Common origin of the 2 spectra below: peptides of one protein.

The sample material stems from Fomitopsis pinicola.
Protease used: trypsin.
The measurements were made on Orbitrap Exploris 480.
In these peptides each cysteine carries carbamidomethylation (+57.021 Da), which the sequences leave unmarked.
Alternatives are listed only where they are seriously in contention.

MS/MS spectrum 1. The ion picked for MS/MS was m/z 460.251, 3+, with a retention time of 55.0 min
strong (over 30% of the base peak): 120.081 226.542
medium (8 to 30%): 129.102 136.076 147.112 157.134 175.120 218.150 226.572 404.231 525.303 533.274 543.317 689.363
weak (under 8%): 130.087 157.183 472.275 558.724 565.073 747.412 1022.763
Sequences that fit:
1) KLTEAFGVEWAK | 99%
Ion assignments: {"imm. F": 120.081, "y1-H2O": 129.102, "y6": 689.363, "b5": 543.317, "y1": 147.112, "y4": 533.274, "y3": 404.231, "b5-H2O": 525.303, "y2": 218.150, "y1-NH3": 130.087, "b4": 472.275, "b7": 747.412}

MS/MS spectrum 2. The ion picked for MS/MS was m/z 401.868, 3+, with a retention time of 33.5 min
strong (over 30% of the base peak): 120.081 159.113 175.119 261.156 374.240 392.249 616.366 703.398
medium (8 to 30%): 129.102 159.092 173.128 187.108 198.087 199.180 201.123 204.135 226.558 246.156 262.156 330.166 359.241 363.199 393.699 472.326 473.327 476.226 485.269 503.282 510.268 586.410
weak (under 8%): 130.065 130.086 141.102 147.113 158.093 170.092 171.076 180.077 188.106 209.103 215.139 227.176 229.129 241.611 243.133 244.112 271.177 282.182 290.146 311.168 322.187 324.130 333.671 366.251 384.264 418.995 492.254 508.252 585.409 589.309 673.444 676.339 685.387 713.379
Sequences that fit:
1) LAHGEWFTSR | 99%
Ion assignments: {"y1": 175.119, "imm. F": 120.081, "y3": 363.199, "imm. W": 159.092, "y4": 510.268, "y1-NH3": 158.093, "b5": 508.252, "b3": 322.187, "y4-H2O": 492.254, "HGE internal": 324.130}
Likely co-fragmented peptide: VSLELGGK, charge 2, m/z 401.74; its peaks: y1 147.113, b2 187.108, y2 204.135, y3 261.156, y4 374.240, y5 503.282, y6 616.366, y7 703.398

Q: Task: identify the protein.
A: ARM repeat-containing protein (FOMPIDRAFT_1021981, S8FSW9, Fomitopsis schrenkii).

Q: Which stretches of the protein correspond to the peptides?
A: LAHGEWFTSR (136-145), KLTEAFGVEWAK (465-476).

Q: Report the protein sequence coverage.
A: Covered residues: 22/593 (4%).